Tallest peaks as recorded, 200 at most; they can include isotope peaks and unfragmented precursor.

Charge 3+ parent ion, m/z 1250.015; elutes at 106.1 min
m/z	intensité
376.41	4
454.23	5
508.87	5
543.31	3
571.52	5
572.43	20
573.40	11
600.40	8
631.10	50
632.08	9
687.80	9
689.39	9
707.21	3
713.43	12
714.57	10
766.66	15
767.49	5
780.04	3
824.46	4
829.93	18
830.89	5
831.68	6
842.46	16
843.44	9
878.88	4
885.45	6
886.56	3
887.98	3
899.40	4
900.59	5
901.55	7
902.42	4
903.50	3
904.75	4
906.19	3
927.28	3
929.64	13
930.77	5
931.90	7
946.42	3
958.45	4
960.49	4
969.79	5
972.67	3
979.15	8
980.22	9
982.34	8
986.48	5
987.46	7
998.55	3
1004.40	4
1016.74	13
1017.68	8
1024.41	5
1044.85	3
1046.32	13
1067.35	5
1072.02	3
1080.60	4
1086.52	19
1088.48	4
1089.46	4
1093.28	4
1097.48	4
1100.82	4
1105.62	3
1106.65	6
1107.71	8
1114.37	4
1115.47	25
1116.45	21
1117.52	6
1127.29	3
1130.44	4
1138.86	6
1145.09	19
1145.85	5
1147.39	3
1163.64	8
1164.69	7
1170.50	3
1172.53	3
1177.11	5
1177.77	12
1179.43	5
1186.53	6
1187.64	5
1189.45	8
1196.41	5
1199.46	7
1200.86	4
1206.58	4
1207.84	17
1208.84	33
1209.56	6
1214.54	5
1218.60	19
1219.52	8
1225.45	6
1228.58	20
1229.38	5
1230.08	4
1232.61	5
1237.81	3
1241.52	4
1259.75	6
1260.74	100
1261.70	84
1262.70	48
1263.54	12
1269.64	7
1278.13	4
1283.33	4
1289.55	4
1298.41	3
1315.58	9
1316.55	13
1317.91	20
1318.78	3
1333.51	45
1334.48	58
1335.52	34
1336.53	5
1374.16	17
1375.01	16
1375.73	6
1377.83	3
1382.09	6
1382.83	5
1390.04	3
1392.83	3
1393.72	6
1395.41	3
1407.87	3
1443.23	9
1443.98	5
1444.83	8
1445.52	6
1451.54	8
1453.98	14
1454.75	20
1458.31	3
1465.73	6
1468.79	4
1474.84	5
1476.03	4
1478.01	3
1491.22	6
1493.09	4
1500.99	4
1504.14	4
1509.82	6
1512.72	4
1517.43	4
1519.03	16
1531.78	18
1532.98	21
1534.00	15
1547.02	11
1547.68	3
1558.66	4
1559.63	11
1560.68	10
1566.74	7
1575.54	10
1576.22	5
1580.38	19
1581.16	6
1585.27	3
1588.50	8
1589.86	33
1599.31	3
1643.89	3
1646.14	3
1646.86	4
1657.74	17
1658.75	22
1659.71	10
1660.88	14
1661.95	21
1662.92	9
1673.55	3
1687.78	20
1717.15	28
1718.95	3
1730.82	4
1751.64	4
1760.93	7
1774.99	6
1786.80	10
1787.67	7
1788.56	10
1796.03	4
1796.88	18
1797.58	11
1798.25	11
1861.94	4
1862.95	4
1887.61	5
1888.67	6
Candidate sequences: {"[TMT6plex]-SPWLEGSEMSPQVETSIEGTIPFSK[TMT6plex]PVK[TMT6plex]": 0.99}
Modified residues: a TMT 6/10/11-plex tag on the N-terminus, a TMT 6/10/11-plex tag on K25 and a TMT 6/10/11-plex tag on K28
Theoretical neutral mass: 3747.0049 Da
Share of listed intensity explained: 32%
Source protein: Integrator complex subunit 4 (Ints4, Q8CIM8)
Protein positions: 927-954
Observed mass: 3747.023 Da
Fragment ions:
572.43: y3
600.40: b3
631.10: y7++
713.43: b4
766.66: y10++
842.46: b5
843.44: b5 M+1
899.40: b6
929.64: y4
930.77: y4 M+1
979.15: b16-H2O++
986.48: b7
1016.74: y5
1017.68: y5 M+1
1046.32: y15++
1115.47: b8
1116.45: b8 M+1
1163.64: y6
1164.69: y6 M+1
1228.58: b9-H2O
1229.38: b9-H2O M+1
1260.74: y7
1261.70: y7 M+1
1315.58: b10-H2O
1333.51: b10
1444.83: y23-H2O++
1453.98: y23++
1474.84: y9
1476.03: y9 M+1
1531.78: y10
1558.66: b12
1657.74: b13
1660.88: y11
1786.80: b14
1787.67: b14 M+1

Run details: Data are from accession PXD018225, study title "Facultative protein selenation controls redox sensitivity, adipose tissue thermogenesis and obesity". The sample derives from Mus musculus. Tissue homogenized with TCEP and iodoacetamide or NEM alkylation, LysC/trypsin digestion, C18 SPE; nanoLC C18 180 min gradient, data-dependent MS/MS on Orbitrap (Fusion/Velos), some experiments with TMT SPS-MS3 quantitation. The protease used was trypsin. Acquired on LTQ Orbitrap Velos with CID. MS2 resolution: low (0.5 m/z tolerance).